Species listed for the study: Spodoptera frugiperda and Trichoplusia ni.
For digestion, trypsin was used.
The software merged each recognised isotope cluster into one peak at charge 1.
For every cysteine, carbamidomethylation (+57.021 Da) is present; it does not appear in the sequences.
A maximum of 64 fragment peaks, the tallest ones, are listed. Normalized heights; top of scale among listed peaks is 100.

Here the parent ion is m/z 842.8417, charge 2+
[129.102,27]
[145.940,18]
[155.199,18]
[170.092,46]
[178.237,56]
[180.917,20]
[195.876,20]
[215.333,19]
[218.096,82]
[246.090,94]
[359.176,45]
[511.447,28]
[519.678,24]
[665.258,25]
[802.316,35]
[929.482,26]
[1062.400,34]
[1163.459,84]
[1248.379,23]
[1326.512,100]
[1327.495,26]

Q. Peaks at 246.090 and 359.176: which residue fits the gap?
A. The gap comes to 113.086. The residue that fits is leucine or isoleucine (L/I), residue mass 113.084.

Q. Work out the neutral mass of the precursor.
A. 1683.669 Da, where the mass equals 2 times (m/z − 1.00728).

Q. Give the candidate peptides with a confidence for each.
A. NMLYTMEHECNDK - confident, 99%

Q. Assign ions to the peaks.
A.
665.26 y5
802.32 y6
1062.40 y8
1163.46 y9
1326.51 y10
246.09 b2
359.18 b3
129.10 y1-H2O
218.10 a2

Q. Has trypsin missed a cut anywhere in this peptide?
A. The peptide contains none.